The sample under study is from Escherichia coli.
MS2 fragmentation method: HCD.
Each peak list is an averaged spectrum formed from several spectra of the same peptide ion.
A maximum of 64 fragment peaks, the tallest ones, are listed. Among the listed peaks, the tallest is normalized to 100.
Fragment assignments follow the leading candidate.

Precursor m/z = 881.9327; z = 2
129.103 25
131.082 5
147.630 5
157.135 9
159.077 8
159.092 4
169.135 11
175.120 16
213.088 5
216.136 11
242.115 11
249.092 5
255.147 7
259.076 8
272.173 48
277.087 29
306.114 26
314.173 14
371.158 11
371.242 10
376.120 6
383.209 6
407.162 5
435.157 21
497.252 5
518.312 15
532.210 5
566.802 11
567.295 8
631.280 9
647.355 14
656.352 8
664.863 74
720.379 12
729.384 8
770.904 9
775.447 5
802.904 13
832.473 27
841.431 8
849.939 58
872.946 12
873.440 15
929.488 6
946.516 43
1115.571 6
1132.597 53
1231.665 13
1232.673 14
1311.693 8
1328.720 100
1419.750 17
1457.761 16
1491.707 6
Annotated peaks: y1 (175.120); y2 (272.173); y3 (371.242); y4 (518.312); y5 (647.355); y6 (775.447); y7 (832.473); y8 (946.516); y9 (1132.597); y9(2+) (566.802); y10 (1231.665); y11 (1328.720); y11(2+) (664.863); y12 (1457.761); y12(2+) (729.384); y13(2+) (802.904); b2 (159.077); b3 (306.114); b4 (435.157); b5 (532.210); b6 (631.280); b13 (1491.707); y2-NH3 (255.147); y8-NH3 (929.488); y9-NH3 (1115.571); y11-NH3 (1311.693); y11-NH3(2+) (656.352); y12-H2O(2+) (720.379); y13-CH4SO(2+) (770.904); b3-CH4SO (242.115); b4-CH4SO (371.158); a2 (131.082); a4 (407.162); precursor-CH4SO(2+) (849.939); internal M(ox)E-CO (249.092); internal M(ox)E-H2O (259.076); internal M(ox)E (277.087); internal PVW (383.209); internal PVWN (497.252); imm(W) (159.092); y9(2+) M+1 (567.295); y10 M+1 (1232.673)
Assignment: SAM(ox)EPVWNGKEFVPR (prob. 99%)
Bonds covered: 13 of 14
Protein match: Dihydrolipoyllysine-residue acetyltransferase component of pyruvate dehydrogenase complex (aceF, P06959)
Location: 578-592
Order taken from the database: S1-A2